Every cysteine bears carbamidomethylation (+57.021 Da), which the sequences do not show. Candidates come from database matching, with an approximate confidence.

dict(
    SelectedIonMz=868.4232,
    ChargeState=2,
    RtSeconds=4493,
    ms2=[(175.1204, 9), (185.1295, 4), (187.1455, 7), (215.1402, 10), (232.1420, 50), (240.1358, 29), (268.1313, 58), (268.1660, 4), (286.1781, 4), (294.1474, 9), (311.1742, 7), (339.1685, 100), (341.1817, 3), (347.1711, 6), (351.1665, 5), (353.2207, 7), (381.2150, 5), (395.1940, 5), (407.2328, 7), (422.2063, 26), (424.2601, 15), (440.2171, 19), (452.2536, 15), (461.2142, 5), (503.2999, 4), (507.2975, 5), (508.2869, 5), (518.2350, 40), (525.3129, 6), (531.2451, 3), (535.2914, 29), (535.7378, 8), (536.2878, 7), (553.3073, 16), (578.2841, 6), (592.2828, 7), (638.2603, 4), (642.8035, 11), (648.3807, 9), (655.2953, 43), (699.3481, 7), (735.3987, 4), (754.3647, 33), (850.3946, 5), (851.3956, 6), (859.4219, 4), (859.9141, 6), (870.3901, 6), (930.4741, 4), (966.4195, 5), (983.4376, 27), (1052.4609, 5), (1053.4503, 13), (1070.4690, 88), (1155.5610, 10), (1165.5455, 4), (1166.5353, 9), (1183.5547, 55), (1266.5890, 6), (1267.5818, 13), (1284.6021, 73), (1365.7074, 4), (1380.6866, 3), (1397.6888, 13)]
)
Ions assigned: 175.1204 y1, 232.1420 y2, 347.1711 y3, 461.2142 y4, 518.2350 y5, 655.2953 y6, 754.3647 y7, 983.4376 y9, 1070.4690 y10, 535.7378 y10++, 1183.5547 y11, 592.2828 y11++, 1284.6021 y12, 642.8035 y12++, 1397.6888 y13, 699.3481 y13++, 268.1313 b3, 339.1685 b4, 452.2536 b5, 553.3073 b6, 1052.4609 y10-H2O, 1053.4503 y10-NH3, 1165.5455 y11-H2O, 1166.5353 y11-NH3, 1266.5890 y12-H2O, 1267.5818 y12-NH3, 535.2914 b6-H2O, 648.3807 b7-H2O, 240.1358 a3, 311.1742 a4, 424.2601 a5, 859.4219 prec-H2O++, 859.9141 prec-NH3++, 185.1295 int LA, 187.1455 int LT-CO, 215.1402 int LT, 268.1660 int ALT-H2O, 286.1781 int ALT
Shortlist:
* D[-18.0106]GLALTLSNDVHGNDGR | 85%
Modified residues: dehydration on D1 | Formula: C71H114N24O27 | Calculated monoisotopic mass: 1734.8285 Da | Mass error: +1.9 ppm | Explained intensity: 83% | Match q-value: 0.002 | Order not fixed by the main ion series: D1-L3, N9-D10

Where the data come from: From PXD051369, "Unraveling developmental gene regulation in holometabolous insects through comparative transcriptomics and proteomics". Source organism: Bombyx mori. Sample details: material: whole animal; time: egg, freshly laid (white); stage: egg. enzyme=trypsin. The peptide ions were fragmented by HCD; the mass spectrometer was Orbitrap Exploris 480.